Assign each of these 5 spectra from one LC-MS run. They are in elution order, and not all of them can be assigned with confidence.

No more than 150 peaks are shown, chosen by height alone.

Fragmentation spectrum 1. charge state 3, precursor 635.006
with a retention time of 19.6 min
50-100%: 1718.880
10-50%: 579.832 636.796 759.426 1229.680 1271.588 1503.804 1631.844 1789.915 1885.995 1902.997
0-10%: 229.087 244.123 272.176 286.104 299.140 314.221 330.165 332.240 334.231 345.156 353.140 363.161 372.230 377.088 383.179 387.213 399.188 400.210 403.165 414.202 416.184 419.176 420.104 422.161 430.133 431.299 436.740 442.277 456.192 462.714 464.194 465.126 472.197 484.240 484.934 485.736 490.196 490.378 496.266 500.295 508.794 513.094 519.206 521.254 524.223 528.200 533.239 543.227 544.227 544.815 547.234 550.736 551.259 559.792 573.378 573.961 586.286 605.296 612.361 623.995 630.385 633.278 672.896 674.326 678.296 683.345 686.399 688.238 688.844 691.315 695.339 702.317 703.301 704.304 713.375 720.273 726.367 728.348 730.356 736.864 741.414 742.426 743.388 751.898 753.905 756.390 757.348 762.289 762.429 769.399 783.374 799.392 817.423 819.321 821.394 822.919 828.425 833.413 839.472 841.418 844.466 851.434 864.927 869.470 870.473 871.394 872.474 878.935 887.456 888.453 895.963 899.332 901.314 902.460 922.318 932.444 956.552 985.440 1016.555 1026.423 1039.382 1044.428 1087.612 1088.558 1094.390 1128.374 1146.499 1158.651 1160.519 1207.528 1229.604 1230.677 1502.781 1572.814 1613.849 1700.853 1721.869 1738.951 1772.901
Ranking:
1. LASEC[Carbamidomethyl]LAAAKEEGAAVK[Carbamidomethyl]K | 0.70
2. LASEC[Carbamidomethyl]LAAAKEEGAAVKK[Carbamidomethyl] | 0.05
Precursor neutral mass: 1901.996 Da
Fragment ions, assuming the first:
| m/z | ion |
|---|---|
| 314.221 | y2-H2O |
| 403.165 | EC[Carbamidomethyl]L internal |
| 431.299 | y3 |
| 490.196 | SEC[Carbamidomethyl]L internal |
| 508.794 | y9²⁺ |
| 543.227 | b5-H2O |
| 544.227 | b5-H2O M+1 |
| 573.378 | y5 |
| 579.832 | y11²⁺ |
| 630.385 | y6 |
| 674.326 | b6 |
| 728.348 | b15-NH3²⁺ |
| 736.864 | b15²⁺ |
| 741.414 | y7-H2O |
| 743.388 | y14-NH3²⁺ |
| 751.898 | y14²⁺ |
| 759.426 | y7 |
| 851.434 | y16-NH3²⁺ |
| 878.935 | b17²⁺ |
| 1016.555 | y9 |
| 1087.612 | y10 |
| 1158.651 | y11 |
| 1229.680 | y12 |
| 1230.677 | y12 M+1 |
| 1502.781 | y14 |
| 1613.849 | y15-H2O |
| 1631.844 | y15 |
| 1700.853 | y16-H2O |
| 1718.880 | y16 |
| 1772.901 | y17-NH3 |
| 1789.915 | y17 |
| 1902.997 | precursor |

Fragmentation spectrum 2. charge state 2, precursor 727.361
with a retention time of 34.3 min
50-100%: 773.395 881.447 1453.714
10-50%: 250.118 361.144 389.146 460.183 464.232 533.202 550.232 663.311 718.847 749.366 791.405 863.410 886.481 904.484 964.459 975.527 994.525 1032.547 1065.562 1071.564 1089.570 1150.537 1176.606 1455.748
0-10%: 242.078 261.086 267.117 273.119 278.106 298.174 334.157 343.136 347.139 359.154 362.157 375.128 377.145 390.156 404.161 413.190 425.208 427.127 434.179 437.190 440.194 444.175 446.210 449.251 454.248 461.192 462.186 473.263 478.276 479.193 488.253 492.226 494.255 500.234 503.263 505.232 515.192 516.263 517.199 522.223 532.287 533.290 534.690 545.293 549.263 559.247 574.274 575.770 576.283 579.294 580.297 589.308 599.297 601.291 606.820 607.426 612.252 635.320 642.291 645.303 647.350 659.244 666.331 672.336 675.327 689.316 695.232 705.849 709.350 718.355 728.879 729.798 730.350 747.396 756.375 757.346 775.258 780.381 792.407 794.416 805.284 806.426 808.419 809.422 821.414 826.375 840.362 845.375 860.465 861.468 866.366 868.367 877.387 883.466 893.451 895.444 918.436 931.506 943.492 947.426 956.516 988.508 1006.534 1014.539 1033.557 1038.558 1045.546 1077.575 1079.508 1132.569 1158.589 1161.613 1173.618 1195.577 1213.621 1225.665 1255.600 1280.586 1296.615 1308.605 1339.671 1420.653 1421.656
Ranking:
1. NYSGGAITTE[Dehydrated]FGVR | 0.50
2. NYSGGAITT[Dehydrated]EFGVR | 0.20
3. NYSGGAIT[Dehydrated]TEFGVR | 0.15
Precursor neutral mass: 1452.707 Da
Fragment ions, assuming the first:
| m/z | ion |
|---|---|
| 250.118 | a2 |
| 261.086 | b2-NH3 |
| 273.119 | SGGA internal |
| 347.139 | b3-H2O |
| 404.161 | b4-H2O |
| 478.276 | y4 |
| 479.193 | b5 |
| 533.202 | b6-NH3 |
| 545.293 | y11²⁺ |
| 550.232 | b6 |
| 589.308 | y5 |
| 635.320 | a7 |
| 645.303 | b7-H2O |
| 663.311 | b7 |
| 672.336 | y6-H2O |
| 718.355 | precursor-H2O²⁺ |
| 718.847 | precursor-NH3²⁺ |
| 773.395 | y7-H2O |
| 791.405 | y7 |
| 792.407 | y7 M+1 |
| 886.481 | y8-H2O |
| 904.484 | y8 |
| 975.527 | y9 |
| 1014.539 | y10-H2O |
| 1032.547 | y10 |
| 1033.557 | y10 M+1 |
| 1071.564 | y11-H2O |
| 1089.570 | y11 |
| 1158.589 | y12-H2O |
| 1176.606 | y12 |
| 1339.671 | y13 |
| 1453.714 | precursor |

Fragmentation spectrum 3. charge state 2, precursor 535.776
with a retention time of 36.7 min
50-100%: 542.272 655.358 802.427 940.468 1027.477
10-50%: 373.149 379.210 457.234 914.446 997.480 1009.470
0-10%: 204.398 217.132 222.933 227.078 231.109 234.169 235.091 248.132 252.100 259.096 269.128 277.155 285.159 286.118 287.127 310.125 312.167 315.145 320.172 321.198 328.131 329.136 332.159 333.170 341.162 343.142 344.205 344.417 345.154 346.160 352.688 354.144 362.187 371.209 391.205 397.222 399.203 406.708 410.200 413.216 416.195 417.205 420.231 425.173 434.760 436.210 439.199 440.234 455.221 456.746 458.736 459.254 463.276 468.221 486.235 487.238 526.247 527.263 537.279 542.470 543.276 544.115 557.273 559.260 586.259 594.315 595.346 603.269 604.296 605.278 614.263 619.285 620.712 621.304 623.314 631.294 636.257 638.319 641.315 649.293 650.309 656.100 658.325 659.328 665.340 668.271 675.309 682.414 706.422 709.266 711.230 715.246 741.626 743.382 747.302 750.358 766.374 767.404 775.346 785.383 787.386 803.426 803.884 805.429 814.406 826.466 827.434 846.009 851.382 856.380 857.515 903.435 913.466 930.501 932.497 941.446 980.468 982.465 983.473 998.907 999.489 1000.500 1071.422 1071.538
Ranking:
1. AS[Dehydrated]QFIYFGR | 0.90
Backbone bonds with an ion: 5 of 8
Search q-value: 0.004
Precursor neutral mass: 1069.537 Da
Fragment ions:
| m/z | ion |
|---|---|
| 252.100 | b3-NH3 |
| 269.128 | b3 |
| 277.155 | IY internal |
| 345.154 | S[Dehydrated]QF internal |
| 346.160 | S[Dehydrated]QF internal M+1 |
| 362.187 | y3-NH3 |
| 379.210 | y3 |
| 416.195 | b4 |
| 457.234 | y7-NH3²⁺ |
| 527.263 | precursor-NH3²⁺ |
| 542.272 | y4 |
| 543.276 | y4 M+1 |
| 655.358 | y5 |
| 675.309 | b6-NH3 |
| 802.427 | y6 |
| 803.426 | y6 M+1 |
| 913.466 | y7-NH3 |
| 930.501 | y7 |
| 982.465 | y8-NH3 |
| 983.473 | y8-NH3 M+1 |

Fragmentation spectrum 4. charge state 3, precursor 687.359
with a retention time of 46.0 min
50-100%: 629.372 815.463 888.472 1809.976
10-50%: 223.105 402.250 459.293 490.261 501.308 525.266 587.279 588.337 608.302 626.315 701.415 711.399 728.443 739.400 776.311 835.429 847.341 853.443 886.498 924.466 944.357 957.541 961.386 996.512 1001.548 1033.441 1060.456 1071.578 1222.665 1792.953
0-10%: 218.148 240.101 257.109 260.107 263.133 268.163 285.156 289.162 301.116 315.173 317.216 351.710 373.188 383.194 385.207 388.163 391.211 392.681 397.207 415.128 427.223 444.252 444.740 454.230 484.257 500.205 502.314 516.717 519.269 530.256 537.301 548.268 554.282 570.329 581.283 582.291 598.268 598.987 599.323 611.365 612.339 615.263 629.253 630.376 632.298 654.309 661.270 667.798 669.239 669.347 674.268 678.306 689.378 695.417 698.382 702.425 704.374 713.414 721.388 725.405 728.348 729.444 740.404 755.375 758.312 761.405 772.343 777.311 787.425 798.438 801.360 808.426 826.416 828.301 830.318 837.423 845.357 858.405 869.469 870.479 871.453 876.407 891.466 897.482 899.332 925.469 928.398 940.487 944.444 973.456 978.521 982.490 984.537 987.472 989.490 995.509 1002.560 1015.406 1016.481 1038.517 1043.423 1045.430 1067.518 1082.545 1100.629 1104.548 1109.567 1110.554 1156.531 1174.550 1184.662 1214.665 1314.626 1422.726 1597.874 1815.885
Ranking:
1. SYPGIEQTLNAANLEAAVAK | 0.99
Backbone bonds with an ion: 11 of 19
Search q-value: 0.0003
Precursor neutral mass: 2059.055 Da
Fragment ions:
| m/z | ion |
|---|---|
| 218.148 | y2 |
| 223.105 | a2 |
| 268.163 | PGI internal |
| 317.216 | y3 |
| 385.207 | LEAA internal |
| 397.207 | PGIE internal |
| 459.293 | y5 |
| 525.266 | PGIEQ internal |
| 570.329 | y6-H2O |
| 588.337 | y6 |
| 626.315 | PGIEQT internal |
| 698.382 | y14-H2O²⁺ |
| 701.415 | y7 |
| 798.438 | y8-NH3 |
| 815.463 | y8 |
| 858.405 | b8-H2O |
| 869.469 | y9-NH3 |
| 870.479 | y9-NH3 M+1 |
| 876.407 | b8 |
| 886.498 | y9 |
| 957.541 | y10 |
| 978.521 | y19-NH3²⁺ |
| 989.490 | b9 |
| 1071.578 | y11 |
| 1184.662 | y12 |
| 1792.953 | y18-NH3 |
| 1809.976 | y18 |

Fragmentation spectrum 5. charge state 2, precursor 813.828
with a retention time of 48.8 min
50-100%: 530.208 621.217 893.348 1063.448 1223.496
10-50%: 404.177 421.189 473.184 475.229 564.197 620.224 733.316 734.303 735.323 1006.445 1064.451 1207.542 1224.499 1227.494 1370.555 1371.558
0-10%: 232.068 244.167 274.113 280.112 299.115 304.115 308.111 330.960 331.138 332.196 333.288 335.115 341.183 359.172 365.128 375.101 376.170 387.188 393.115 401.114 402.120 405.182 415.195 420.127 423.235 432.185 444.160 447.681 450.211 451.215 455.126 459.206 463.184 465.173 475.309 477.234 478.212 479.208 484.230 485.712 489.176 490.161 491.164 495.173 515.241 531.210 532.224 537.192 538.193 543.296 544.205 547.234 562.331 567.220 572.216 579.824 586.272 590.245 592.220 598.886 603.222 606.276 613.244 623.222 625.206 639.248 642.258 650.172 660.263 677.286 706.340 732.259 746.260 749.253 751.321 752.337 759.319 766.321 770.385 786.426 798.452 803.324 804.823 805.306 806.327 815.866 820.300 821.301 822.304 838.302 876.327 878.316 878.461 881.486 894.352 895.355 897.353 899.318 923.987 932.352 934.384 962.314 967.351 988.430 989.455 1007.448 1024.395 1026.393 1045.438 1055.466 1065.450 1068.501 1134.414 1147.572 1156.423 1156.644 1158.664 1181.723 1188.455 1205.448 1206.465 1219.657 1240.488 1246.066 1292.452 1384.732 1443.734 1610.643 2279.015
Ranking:
1. C[Pyro-carbamidomethyl]IFC[Carbamidomethyl]GLC[Carbamidomethyl]EEAC[Carbamidomethyl]PK | 0.75
Precursor neutral mass: 1625.641 Da
Fragment ions:
| m/z | ion |
|---|---|
| 244.167 | y2 |
| 365.128 | FC[Carbamidomethyl]G internal |
| 376.170 | a3 |
| 421.189 | IFC[Carbamidomethyl] internal |
| 475.229 | y4 |
| 478.212 | IFC[Carbamidomethyl]G internal |
| 490.161 | C[Carbamidomethyl]EEA internal |
| 491.164 | C[Carbamidomethyl]EEA internal M+1 |
| 532.224 | y9²⁺ |
| 564.197 | b4 |
| 586.272 | y5-H2O |
| 621.217 | b5 |
| 733.316 | y6 |
| 734.303 | b6 |
| 804.823 | precursor-H2O²⁺ |
| 805.306 | precursor-NH3²⁺ |
| 876.327 | b7-H2O |
| 893.348 | y7 |
| 894.352 | y7 M+1 |
| 895.355 | y7 M+2 |
| 988.430 | y8-H2O |
| 1006.445 | y8 |
| 1007.448 | y8 M+1 |
| 1045.438 | y9-H2O |
| 1063.448 | y9 |
| 1064.451 | y9 M+1 |
| 1065.450 | y9 M+2 |
| 1134.414 | b9-H2O |
| 1205.448 | b10-H2O |
| 1223.496 | y10 |
| 1224.499 | y10 M+1 |
| 1370.555 | y11 |
| 1371.558 | y11 M+1 |

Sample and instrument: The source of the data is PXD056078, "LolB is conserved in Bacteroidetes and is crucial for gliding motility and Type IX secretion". The sample under study is from Flavobacterium johnsoniae. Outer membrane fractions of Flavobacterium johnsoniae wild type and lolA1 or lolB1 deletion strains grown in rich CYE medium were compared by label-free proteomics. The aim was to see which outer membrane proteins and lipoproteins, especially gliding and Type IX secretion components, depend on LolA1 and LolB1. Membranes pelleted by ultracentrifugation, inner membrane solubilized with N-lauroylsarcosine; FASP trypsin digestion; nanoElute2 60 min gradient, C18 25 cm column; timsTOF Pro PASEF; PEAKS label-free quantification. The peptides result from digestion with trypsin. The instrument used was timsTOF Pro.